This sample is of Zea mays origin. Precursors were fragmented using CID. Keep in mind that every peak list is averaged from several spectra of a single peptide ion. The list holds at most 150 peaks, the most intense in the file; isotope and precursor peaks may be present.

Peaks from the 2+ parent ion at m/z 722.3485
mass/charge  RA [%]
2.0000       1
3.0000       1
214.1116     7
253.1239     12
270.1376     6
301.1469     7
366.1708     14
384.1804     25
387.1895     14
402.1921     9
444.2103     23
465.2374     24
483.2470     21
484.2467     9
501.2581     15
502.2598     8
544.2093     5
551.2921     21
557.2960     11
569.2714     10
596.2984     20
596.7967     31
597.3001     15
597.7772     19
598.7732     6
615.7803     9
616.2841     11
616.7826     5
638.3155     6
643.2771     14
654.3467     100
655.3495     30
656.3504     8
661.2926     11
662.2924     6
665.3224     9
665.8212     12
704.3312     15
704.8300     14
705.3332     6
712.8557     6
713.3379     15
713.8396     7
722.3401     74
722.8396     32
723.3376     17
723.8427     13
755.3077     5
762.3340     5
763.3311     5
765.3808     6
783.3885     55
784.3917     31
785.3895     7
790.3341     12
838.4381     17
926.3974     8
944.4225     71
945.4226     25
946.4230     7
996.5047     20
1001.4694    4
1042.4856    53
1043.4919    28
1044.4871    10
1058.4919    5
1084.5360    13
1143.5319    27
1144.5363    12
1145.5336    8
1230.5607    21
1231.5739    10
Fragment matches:
y_3 +PDR: 387.19
y_4 +G: 444.21
y_5 +L: 557.30
y_6 +P: 654.35
y_7 +E: 783.39
y_9 +VC(cam): 1042.49
y_10 +T: 1143.53
y_11 +S: 1230.56
y_11²⁺: 615.78
y_12²⁺ +V: 665.32
b_3 +GGV: 214.11
b_4 +S: 301.15
b_5 +T: 402.19
b_6 +V: 501.26
b_7 +C(cam): 661.29
b_8 +E: 790.33
y_7-H2O: 765.38
y_8-NH3: 926.40
b_5-H2O: 384.18
b_6-H2O: 483.25
b_7-H2O: 643.28
a_8: 762.33
precursor-H2O²⁺: 713.34
precursor²⁺: 722.34
b_6-H2O 13C: 484.25
b_6 13C: 502.26
y_11²⁺ 13C: 616.28
y_11²⁺ 13C2: 616.78
y_6 13C: 655.35
y_6 13C2: 656.35
b_7 13C: 662.29
y_12²⁺ 13C: 665.82
precursor-H2O²⁺ 13C: 713.84
precursor²⁺ 13C: 722.84
precursor²⁺ 13C2: 723.34
precursor²⁺ 13C3: 723.84
a_8 13C: 763.33
y_7 13C: 784.39
y_7 13C2: 785.39
y_9 13C: 1043.49
y_9 13C2: 1044.49
y_10 13C: 1144.54
y_10 13C2: 1145.53
y_11 13C: 1231.57
Candidates:
  GGVSTVC(cam)EPLGPDR - high
Monoisotopic mass: 1442.6824 Da
Share of listed intensity explained: 67%
Cleavages seen: 10 of 13